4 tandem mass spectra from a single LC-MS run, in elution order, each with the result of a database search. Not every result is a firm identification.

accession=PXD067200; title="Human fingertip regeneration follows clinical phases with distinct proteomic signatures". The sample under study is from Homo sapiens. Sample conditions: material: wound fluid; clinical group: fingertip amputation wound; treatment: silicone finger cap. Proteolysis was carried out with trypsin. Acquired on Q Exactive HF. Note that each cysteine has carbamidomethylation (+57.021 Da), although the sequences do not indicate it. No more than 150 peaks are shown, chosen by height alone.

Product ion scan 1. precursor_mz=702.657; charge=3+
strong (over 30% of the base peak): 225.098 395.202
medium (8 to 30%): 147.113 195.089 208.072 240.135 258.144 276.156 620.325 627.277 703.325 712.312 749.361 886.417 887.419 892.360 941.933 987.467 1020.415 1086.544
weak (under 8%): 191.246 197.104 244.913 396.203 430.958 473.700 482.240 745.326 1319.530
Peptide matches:
#1 SHR(+14.02)SYSCQVTHEGSTVEK [85%]
#2 something else [15%]
Chemical formula: C86H136N28O32S; Share of listed intensity explained: 65%; Bond coverage: 10 of 17; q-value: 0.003
Peak identities: 147.113 (y1), 276.156 (y2), 620.325 (y6), 749.361 (y7), 886.417 (y8), 987.467 (y9), 1086.544 (y10), 225.098 (b2), 482.240 (b4), 892.360 (b7), 1020.415 (b8), 258.144 (y2-18), 197.104 (a2), 887.419 (y8 13C)

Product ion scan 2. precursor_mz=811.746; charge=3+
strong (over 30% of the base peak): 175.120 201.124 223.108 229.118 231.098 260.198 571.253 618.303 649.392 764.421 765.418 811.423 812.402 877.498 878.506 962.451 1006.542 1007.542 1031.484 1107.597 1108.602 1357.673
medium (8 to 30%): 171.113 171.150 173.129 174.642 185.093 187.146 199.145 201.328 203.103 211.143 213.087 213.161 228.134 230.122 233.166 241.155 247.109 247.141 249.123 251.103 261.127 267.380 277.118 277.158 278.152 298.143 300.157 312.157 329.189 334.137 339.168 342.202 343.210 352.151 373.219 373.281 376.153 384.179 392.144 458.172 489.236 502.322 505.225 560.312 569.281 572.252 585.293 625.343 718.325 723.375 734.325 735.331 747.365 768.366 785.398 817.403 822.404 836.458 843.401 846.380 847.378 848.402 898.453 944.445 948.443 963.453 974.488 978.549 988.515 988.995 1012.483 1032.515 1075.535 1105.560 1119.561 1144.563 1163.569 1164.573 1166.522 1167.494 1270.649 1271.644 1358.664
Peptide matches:
#1 IDIM(+15.99)EKDTISYTELDFELIK at M+1 [99%]
Chemical formula: C109H174N22O38S; Share of listed intensity explained: 45%; Bond coverage: 14 of 19; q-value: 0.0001
Peak identities: 260.198 (y2), 373.281 (y3), 187.146 (y3^2+), 502.322 (y4), 649.392 (y5), 764.421 (y6), 877.498 (y7), 1006.542 (y8), 1107.597 (y9), 1270.649 (y10), 1357.673 (y11), 229.118 (b2), 342.202 (b3), 489.236 (b4), 962.451 (b8), 1075.535 (b9), 843.401 (b7-18), 898.453 (b8-64), 944.445 (b8-18), 1144.563 (b10-18), 201.124 (a2), 334.137 (internal SYT-18), 352.151 (internal SYT), 376.153 (internal DIM(+15.99)), 392.144 (internal DFE), 230.122 (b2 13C), 765.418 (y6 13C), 878.506 (y7 13C), 963.453 (b8 13C), 1007.542 (y8 13C), 1108.602 (y9 13C), 1271.644 (y10 13C)

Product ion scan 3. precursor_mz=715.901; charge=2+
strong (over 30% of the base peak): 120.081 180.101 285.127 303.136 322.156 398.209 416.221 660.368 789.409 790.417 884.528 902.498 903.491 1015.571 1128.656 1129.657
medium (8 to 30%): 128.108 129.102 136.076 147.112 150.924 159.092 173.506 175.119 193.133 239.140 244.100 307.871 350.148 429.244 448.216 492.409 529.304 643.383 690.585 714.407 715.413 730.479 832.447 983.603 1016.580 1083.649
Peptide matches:
#1 (+42.01)-LM(+15.99)LLLEVISGER [85%]
#2 something else [15%]
Chemical formula: C63H111N15O20S; Share of listed intensity explained: 59%; Bond coverage: 7 of 11; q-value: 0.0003
Peak identities: 175.119 (y1), 448.216 (y4), 660.368 (y6), 789.409 (y7), 902.498 (y8), 1015.571 (y9), 1128.656 (y10), 303.136 (b2), 416.221 (b3), 529.304 (b4), 983.603 (b8), 239.140 (b2-64), 285.127 (b2-18), 398.209 (b3-18), 128.108 (a1), 790.417 (y7 13C), 1016.580 (y9 13C), 1129.657 (y10 13C)

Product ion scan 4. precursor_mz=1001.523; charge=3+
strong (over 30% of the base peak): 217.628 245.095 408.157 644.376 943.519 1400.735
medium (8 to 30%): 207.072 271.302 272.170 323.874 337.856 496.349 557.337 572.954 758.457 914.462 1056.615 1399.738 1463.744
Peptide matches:
#1 LVIGLFCGLCTGFVPM(+15.99)YIGEISPTALR at M+2 [55%]
#2 something else [45%]
Peak identities: 557.337 (y5), 644.376 (y6), 943.519 (y9), 1056.615 (y10), 1463.744 (y13), 496.349 (b5), 408.157 (internal PM(+15.99)Y)